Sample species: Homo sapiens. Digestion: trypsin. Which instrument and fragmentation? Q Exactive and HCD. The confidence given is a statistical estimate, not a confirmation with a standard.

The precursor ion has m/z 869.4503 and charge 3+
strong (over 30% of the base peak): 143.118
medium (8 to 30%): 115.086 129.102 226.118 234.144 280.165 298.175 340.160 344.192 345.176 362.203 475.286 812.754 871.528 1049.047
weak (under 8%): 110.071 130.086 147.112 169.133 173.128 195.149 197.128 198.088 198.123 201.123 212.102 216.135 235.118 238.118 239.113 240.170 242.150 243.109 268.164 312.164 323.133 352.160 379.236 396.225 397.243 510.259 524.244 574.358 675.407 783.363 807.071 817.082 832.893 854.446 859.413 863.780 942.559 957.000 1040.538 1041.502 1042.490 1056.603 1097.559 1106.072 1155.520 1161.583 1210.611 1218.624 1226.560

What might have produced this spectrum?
{"(cam)-IPQNPSPHTHQQQNAPVTVIQSK": "85%"}

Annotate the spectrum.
{"110.071": "immonium H", "129.102": "y1-H2O", "130.086": "y1-NH3", "143.118": "a1", "147.112": "y1", "169.133": "int PV-CO", "173.128": "int VT-CO", "197.128": "int PV", "198.123": "int PQ-CO", "201.123": "int VT", "212.102": "int NP", "216.135": "y2-H2O", "226.118": "int PQ", "234.144": "y2", "235.118": "int PH", "239.113": "int HT", "240.170": "a2", "242.150": "int IQ", "243.109": "int QN", "268.164": "b2", "280.165": "int PVT-H2O", "298.175": "int PVT", "340.160": "int PQN", "344.192": "y3-H2O", "345.176": "y3-NH3", "362.203": "y3", "396.225": "b3", "397.243": "int PVTV", "475.286": "y4", "510.259": "b4", "524.244": "int PQNPS", "574.358": "y5", "675.407": "y6", "812.754": "y22^3", "832.893": "b14^2", "859.413": "b15-H2O^2", "863.780": "precursor-NH3^3", "871.528": "y8", "942.559": "y9", "957.000": "y17^2", "1040.538": "y19-NH3^2", "1049.047": "y19^2", "1056.603": "y10", "1097.559": "y20-NH3^2", "1106.072": "y20^2", "1161.583": "y21-NH3^2", "1218.624": "y22^2"}